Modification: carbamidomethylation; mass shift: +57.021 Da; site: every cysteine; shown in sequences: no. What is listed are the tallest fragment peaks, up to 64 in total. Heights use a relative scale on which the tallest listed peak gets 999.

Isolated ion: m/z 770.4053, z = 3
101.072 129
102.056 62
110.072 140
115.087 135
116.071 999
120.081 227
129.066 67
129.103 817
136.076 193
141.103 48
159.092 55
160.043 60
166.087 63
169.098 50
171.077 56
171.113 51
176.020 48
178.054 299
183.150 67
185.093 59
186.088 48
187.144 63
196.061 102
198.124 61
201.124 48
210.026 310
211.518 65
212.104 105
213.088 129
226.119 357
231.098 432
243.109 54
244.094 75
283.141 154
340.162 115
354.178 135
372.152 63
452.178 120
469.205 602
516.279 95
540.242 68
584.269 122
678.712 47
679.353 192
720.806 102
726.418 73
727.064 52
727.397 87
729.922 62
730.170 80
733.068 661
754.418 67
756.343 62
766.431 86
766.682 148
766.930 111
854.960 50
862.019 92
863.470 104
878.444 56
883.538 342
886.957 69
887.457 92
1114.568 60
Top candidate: KTAGGTPIKISNPNQFAPQGADP [probable]
Calculated mass: 2308.1812 Da
Error: +5.6 ppm
Explained intensity: 38%
Ions assigned:
m/z 116.071: y_1
m/z 469.205: y_5-H2O
m/z 231.098: y_2
m/z 120.081: imm. F
m/z 283.141: int(PQG)
m/z 354.178: int(APQG)
m/z 213.088: y_2-H2O
m/z 101.072: imm. Q
m/z 584.269: y_6
m/z 340.162: int(PNQ)
m/z 863.470: b_17++
m/z 516.279: b_6
m/z 244.094: int(GAD)
m/z 726.418: b_8
m/z 754.418: b_15++
m/z 372.152: int(QGAD)
m/z 854.960: b_17-NH3++
m/z 186.088: int(AGG)

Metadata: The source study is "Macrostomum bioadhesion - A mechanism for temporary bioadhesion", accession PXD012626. The sample was prepared from Macrostomum lignano. The sample: strain: DV1; material: tail tissue; extract: deglycosylated. Digestion enzyme: Lys-N. Fragment spectra were generated by HCD and measured on Q Exactive.